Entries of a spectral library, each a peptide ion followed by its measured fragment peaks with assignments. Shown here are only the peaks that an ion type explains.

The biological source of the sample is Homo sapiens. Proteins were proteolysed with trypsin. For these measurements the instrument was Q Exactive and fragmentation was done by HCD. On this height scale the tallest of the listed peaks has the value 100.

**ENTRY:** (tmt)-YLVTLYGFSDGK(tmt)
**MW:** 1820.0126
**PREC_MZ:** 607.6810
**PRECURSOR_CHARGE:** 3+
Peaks
{120.081, 100} <imm F>
{136.076, 93} <imm Y>
{177.103, 15} <int. GF-CO>
{205.098, 5} <int. GF>
{221.092, 4} <int. YG>
{230.171, 56} <intact tag>
{365.240, 5} <a1>
{376.277, 45} <y1>
{393.235, 22} <b1>
{433.299, 78} <y2>
{478.329, 4} <a2>
{506.319, 40} <b2>
{548.326, 39} <y3>
{605.389, 40} <b3>
{617.343, 5} <y4-H2O>
{635.358, 52} <y4>
{688.425, 41} <b4-H2O>
{706.436, 74} <b4>
{782.425, 9} <y5>
{791.527, 7} <a5>
{801.511, 18} <b5-H2O>
{819.520, 36} <b5>
{839.450, 19} <y6>
{982.586, 7} <b6>
{1039.607, 16} <b7>
Estimated probability: 99%

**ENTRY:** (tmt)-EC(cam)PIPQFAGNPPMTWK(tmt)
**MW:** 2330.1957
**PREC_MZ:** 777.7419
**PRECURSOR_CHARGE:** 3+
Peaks
{101.072, 16} <imm Q>
{120.081, 65} <imm F>
{159.092, 10} <imm W>
{230.171, 100} <intact tag>
{359.212, 11} <b1>
{373.186, 12} <int. PQF>
{376.277, 80} <y1>
{494.781, 34} <y6++>
{519.245, 34} <b2>
{562.359, 24} <y2>
{616.295, 21} <b3>
{663.404, 26} <y3>
{701.386, 36} <a4>
{729.381, 81} <b4>
{794.446, 13} <y4>
{891.502, 40} <y5>
{954.495, 19} <b6>
{988.553, 31} <y6>
Estimated probability: 99%